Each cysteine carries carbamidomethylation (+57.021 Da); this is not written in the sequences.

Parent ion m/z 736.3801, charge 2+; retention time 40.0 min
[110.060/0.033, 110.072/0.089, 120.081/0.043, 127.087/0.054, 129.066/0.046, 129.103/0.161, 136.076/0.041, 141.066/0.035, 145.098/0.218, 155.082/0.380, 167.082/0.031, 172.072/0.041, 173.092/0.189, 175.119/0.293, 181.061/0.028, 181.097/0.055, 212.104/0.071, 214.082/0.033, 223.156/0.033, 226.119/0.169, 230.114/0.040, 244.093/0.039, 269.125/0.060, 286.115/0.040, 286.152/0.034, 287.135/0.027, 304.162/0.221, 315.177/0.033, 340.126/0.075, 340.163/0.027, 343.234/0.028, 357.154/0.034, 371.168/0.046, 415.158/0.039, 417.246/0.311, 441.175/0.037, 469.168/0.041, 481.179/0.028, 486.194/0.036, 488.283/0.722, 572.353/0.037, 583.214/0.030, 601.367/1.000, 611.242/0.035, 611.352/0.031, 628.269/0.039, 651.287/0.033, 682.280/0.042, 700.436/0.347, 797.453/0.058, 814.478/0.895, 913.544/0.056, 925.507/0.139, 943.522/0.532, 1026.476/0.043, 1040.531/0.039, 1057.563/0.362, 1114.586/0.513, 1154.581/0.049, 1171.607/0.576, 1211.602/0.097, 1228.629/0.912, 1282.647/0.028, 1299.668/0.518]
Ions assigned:
y1+: 175.119
y2+: 304.162
y3+: 417.246
y4+: 488.283
y5+: 601.367
y6+: 700.436
y7+: 814.478
y8+: 943.522
y9+: 1057.563
y10+: 1114.586
y11+: 1171.607
y12+: 1228.629
y13+: 1299.668
b2+: 173.092
y2-H2O+: 286.152
y2-NH3+: 287.135
y7-NH3+: 797.453
y8-H2O+: 925.507
y9-NH3+: 1040.531
y11-NH3+: 1154.581
y12-NH3+: 1211.602
y13-NH3+: 1282.647
b2-H2O+: 155.082
b3-H2O+: 226.119
b5-H2O+: 340.163
a2+: 145.098
internal AG: 129.066
internal GN: 172.072
internal TAG-H2O: 212.104
internal TAG: 230.114
internal NE: 244.093
internal GGGN: 286.115
internal GNEN: 415.158
Peptide call: ATAGGGNENVLALER
Estimated confidence: 0.99
PTMs: none; Molecular formula: C60H102N20O23; Monoisotopic mass: 1470.7427 Da; Bonds covered: 13 of 14; Protein match: Secretory carrier-associated membrane protein (A0A3Q0KL87); Position in protein: 62-76; Species: Schistosoma mansoni; Order taken from the database: A1-T2

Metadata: The sample comes from Schistosoma mansoni. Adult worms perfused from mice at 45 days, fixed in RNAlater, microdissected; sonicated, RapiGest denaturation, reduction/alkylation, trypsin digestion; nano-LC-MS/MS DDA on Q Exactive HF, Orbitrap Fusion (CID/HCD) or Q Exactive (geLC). Conditions of this sample: material: esophageal fragment; time: adult, 45 days after mouse infection. The peptides come from proteins digested with trypsin.